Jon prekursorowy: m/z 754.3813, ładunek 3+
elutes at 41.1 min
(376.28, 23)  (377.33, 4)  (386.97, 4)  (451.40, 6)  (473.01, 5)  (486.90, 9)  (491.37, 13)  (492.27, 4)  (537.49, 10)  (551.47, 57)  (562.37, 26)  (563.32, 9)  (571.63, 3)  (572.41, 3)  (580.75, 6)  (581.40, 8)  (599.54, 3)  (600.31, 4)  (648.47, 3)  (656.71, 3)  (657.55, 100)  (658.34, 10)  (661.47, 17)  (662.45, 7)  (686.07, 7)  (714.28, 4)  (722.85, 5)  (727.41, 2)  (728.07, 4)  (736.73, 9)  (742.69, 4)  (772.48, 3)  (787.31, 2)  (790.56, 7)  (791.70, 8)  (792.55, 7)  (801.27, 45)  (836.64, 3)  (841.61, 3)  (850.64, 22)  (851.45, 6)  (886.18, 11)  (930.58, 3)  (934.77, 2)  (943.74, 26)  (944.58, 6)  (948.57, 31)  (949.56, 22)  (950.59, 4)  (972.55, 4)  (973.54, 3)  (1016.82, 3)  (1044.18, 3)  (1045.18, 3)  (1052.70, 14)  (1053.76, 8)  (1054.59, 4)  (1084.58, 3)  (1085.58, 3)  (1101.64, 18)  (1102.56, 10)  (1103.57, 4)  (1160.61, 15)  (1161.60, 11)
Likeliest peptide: [TMT6plex]-Q[Deamidated]REEQAEPDGTEVADK[TMT6plex] (leaning); [TMT6plex]-QREEQ[Deamidated]AEPDGTEVADK[TMT6plex] (doubtful)
Measured neutral mass: 2260.122 Da
Fragment assignments (first sequence): 376.28 y1, 377.33 y1 M+1, 486.90 b6++, 491.37 y2, 492.27 y2 M+1, 551.47 b7++, 562.37 y3, 563.32 y3 M+1, 580.75 y9++, 657.55 b9++, 661.47 y4, 662.45 y4 M+1, 736.73 b11++, 772.48 y5-H2O, 790.56 y5, 801.27 b12++, 850.64 b13++, 886.18 b14++, 930.58 y7-H2O, 943.74 b15++ or y15-NH3++, 948.57 y7, 949.56 y7 M+1, 972.55 b6, 973.54 b6 M+1, 1084.58 b7-NH3, 1101.64 b7, 1102.56 b7 M+1, 1160.61 y9, 1161.60 y9 M+1

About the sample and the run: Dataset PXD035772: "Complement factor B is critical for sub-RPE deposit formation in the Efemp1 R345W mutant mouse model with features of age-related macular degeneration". The sample was taken from Mus musculus. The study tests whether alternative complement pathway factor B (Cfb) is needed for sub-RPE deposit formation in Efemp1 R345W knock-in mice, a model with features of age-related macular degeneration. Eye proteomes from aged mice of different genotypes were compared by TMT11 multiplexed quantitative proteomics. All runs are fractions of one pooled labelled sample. The proteins were cleaved with trypsin. Setup: Orbitrap Fusion Lumos, CID. Fragment m/z values are accurate only to about 0.5.